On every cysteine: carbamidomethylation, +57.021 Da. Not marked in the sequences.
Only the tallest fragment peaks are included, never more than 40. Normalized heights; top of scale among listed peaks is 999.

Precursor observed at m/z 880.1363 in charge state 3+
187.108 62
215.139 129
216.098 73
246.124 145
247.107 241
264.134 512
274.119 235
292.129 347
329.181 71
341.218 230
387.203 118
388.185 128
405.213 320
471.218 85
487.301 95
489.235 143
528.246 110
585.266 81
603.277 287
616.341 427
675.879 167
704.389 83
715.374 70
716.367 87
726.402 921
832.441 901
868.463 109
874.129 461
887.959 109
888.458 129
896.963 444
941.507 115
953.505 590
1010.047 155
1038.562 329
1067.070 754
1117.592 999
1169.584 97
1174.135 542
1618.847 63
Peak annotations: [(487.301, "y4+"), (616.341, "y5+"), (941.507, "y8+"), (675.879, "y12++"), (726.402, "y13++"), (832.441, "y15++"), (896.963, "y16++"), (953.505, "y17++"), (1010.047, "y18++"), (1038.562, "y19++"), (1067.070, "y20++"), (1117.592, "y21++"), (1174.135, "y22++"), (292.129, "b2+"), (405.213, "b3+"), (887.959, "y16-H2O++"), (888.458, "y16-NH3++"), (274.119, "b2-H2O+"), (387.203, "b3-H2O+"), (388.185, "b3-NH3+"), (489.235, "b4-NH3+"), (603.277, "b6-NH3+"), (715.374, "b7-H2O+"), (716.367, "b7-NH3+"), (1169.584, "b11-H2O+"), (264.134, "a2+"), (874.129, "prec-H2O+++"), (215.139, "internal LT"), (216.098, "internal TGG"), (329.181, "internal LTGG"), (341.218, "internal GGLI")]
Best hit: QYLTGGLIEPDTPGRVPLDEALQR
Confidence: confident, 99%
Modifications: none | Formula: C116H188N32O38 | Precursor mass error: +4.1 ppm | Share of listed intensity explained: 91% | Bonds covered: 13 of 23 | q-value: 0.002 | Termini: one end was not made by the enzyme | Order not fixed by the main ion series: Q1-Y2, P10-D11, P13-V16, P17-D19, A21-R24

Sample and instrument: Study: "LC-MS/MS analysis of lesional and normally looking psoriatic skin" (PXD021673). In terms of species, the sample is from Homo sapiens. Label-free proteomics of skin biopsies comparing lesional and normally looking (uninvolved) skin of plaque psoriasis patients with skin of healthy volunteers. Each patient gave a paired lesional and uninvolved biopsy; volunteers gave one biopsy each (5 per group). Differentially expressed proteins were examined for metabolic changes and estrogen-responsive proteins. Recorded for this sample: material: healthy skin; clinical group: healthy volunteer. The protein sample was treated with trypsin for digestion. Acquisition: HCD on Q Exactive.